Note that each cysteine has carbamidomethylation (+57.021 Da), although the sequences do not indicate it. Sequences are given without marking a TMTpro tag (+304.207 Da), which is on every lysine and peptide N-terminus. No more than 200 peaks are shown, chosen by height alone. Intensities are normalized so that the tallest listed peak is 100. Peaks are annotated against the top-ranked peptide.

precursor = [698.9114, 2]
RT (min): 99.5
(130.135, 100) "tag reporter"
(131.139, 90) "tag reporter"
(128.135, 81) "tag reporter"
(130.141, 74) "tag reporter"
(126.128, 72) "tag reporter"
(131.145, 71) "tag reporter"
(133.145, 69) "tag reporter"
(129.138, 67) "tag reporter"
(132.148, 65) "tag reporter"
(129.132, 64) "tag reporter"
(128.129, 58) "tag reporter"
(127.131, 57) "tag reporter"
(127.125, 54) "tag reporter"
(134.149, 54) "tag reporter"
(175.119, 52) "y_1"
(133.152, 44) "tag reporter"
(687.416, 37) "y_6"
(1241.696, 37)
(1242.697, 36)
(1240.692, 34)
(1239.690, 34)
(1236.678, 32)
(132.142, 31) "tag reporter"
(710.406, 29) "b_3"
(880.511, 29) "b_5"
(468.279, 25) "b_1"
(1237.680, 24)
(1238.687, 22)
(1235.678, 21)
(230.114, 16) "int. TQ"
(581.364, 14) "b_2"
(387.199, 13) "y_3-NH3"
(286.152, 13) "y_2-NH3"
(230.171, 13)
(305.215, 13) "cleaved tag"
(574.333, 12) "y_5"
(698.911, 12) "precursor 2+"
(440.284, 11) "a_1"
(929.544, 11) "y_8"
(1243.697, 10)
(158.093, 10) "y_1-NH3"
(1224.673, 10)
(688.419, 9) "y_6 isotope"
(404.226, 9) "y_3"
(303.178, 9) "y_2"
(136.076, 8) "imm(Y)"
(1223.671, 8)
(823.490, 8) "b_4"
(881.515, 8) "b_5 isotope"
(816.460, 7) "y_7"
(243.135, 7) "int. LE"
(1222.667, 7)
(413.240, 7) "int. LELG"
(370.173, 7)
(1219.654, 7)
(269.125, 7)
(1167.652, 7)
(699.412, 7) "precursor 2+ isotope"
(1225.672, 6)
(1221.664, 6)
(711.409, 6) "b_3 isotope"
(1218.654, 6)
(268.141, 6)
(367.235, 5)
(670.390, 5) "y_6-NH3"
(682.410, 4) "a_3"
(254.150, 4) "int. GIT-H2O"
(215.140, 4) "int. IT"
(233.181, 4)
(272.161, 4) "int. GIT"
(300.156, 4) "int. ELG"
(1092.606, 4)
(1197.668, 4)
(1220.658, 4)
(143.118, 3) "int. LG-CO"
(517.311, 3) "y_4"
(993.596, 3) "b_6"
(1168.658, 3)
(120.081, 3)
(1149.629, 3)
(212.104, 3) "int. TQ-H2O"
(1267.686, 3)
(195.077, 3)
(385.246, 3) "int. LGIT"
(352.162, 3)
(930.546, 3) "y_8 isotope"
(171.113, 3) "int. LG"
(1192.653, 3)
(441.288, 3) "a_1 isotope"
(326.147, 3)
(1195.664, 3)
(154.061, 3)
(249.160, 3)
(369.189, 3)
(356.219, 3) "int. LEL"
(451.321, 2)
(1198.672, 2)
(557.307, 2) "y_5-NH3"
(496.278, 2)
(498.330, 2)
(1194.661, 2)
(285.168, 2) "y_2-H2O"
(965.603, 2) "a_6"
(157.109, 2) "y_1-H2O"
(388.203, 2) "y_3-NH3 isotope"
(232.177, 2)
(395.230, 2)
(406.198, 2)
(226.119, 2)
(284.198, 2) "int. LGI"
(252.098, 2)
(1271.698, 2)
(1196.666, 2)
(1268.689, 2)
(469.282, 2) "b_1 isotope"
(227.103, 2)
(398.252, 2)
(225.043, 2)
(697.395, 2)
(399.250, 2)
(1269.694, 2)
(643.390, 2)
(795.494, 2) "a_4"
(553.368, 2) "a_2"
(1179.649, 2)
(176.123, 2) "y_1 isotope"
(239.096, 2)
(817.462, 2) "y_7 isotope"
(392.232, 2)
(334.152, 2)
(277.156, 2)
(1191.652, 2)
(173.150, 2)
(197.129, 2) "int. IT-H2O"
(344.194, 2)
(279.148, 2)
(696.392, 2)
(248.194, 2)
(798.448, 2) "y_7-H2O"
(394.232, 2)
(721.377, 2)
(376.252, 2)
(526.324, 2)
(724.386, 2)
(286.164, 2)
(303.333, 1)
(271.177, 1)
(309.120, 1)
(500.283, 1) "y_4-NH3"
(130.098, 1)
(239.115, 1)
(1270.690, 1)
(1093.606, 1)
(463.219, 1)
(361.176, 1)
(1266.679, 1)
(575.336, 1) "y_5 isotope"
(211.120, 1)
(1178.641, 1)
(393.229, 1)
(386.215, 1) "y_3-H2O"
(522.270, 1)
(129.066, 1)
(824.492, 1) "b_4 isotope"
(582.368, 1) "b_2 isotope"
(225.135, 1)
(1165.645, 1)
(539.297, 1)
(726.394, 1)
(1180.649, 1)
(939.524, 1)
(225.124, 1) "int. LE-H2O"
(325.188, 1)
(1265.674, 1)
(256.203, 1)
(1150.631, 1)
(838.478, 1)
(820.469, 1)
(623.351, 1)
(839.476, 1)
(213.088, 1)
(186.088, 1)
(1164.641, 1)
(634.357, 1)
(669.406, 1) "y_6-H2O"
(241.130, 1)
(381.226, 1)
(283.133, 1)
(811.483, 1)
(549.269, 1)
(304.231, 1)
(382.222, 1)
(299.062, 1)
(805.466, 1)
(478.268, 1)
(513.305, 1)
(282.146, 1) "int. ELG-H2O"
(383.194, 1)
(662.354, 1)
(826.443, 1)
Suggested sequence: YLELGITQR
Match confidence: 0.99
Other candidates: -
Formula: C57[13C]7H106N14[15N]2O18; Theoretical neutral mass: 1395.8047 Da; Share of listed intensity explained: 75%; Backbone bonds with an ion: 8 of 8; Observed mass: 1395.808 Da; Order not fixed by the main ion series: none

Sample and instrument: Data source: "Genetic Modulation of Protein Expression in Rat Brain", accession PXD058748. Biological source: Rattus norvegicus. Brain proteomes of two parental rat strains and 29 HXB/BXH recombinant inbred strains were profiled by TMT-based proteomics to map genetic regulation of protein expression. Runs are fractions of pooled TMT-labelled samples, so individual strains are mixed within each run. Sample conditions: material: whole brain. The proteins had been digested by trypsin. These are HCD spectra acquired on Orbitrap Fusion.